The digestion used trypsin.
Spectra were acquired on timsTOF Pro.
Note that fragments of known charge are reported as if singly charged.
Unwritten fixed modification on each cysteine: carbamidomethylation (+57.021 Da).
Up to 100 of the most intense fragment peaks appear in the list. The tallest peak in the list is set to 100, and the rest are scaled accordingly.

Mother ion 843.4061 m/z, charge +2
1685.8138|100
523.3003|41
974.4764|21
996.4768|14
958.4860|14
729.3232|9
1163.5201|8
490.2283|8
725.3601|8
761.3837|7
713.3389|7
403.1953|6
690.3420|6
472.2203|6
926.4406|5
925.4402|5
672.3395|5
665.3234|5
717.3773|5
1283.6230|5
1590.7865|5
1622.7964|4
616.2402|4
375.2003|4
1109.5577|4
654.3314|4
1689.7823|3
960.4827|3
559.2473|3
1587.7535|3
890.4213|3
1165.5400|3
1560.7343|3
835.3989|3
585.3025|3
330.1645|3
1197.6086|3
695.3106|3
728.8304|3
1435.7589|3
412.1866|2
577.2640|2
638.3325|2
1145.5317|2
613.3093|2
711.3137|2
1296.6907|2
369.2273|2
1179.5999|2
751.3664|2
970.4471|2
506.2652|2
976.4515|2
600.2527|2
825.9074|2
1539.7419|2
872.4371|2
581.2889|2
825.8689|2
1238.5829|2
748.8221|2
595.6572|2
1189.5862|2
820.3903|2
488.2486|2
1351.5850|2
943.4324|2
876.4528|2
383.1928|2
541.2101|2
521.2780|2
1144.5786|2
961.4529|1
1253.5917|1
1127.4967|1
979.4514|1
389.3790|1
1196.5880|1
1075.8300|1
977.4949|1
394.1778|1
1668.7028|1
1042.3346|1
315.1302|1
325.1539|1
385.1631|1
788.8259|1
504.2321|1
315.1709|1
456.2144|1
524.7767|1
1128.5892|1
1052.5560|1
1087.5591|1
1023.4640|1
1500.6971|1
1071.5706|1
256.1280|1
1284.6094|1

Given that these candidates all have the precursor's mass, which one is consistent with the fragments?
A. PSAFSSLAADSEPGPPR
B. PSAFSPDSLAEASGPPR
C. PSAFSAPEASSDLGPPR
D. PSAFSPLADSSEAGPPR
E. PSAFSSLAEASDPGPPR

Answer: E, PSAFSSLAEASDPGPPR.

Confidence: 99%
Marked peaks:
m/z 256.1280: b3
m/z 369.2273: y3
m/z 375.2003: a4
m/z 403.1953: b4
m/z 472.2203: b5-H2O
m/z 490.2283: b5
m/z 506.2652: y5-NH3
m/z 523.3003: y5
m/z 559.2473: b6-H2O
m/z 577.2640: b6
m/z 638.3325: y6
m/z 672.3395: b7-H2O
m/z 690.3420: b7
m/z 725.3601: y7
m/z 751.3664: y15++
m/z 761.3837: b8
m/z 890.4213: b9
m/z 925.4402: y9
m/z 926.4406: y9 isotope
m/z 961.4529: b10
m/z 979.4514: y10-NH3
m/z 996.4768: y10
m/z 1109.5577: y11
m/z 1145.5317: b12-H2O
m/z 1163.5201: b12
m/z 1196.5880: y12
m/z 1283.6230: y13
m/z 1685.8138: p